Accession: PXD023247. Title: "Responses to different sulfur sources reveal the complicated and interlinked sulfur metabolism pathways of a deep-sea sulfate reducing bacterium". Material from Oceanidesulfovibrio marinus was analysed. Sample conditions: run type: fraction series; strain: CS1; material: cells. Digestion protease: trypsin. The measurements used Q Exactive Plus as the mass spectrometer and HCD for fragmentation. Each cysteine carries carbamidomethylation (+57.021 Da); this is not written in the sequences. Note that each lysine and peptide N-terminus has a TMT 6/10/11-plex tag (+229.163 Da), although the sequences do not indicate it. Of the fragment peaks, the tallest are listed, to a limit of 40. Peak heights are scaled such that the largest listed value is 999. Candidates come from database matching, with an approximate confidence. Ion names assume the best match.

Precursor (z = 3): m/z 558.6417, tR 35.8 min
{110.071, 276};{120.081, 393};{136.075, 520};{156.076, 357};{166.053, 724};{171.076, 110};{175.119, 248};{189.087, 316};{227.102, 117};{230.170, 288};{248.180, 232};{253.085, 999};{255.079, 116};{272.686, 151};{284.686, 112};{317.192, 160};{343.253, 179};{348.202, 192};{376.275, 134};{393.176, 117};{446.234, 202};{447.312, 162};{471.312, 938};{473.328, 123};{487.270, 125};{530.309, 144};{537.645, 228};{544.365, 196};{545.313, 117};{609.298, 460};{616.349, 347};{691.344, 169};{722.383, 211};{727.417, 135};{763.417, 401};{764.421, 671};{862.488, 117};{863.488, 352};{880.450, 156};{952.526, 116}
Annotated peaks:
y1: 175.119
y3: 317.192
y4: 446.234
y5: 609.298
y6: 722.383
y8: 880.450
b1: 343.253
b2: 471.312
b7: 952.526
b6-H2O: 863.488
imm. Y: 136.075
intact tag: 230.170
Suggested sequence: IQPPESALYEAAR (high)
Modified residues: only the fixed ones | Error: +2.7 ppm | Backbone bonds with an ion: 8 of 12 | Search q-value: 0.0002 | Protein match: Nicotinate-nucleotide--dimethylbenzimidazole phosphoribosyltransferase (cobT, A0A6P1ZD86) | Organism: Oceanidesulfovibrio marinus | Residues the ladder does not order: P3-E5, S6-A7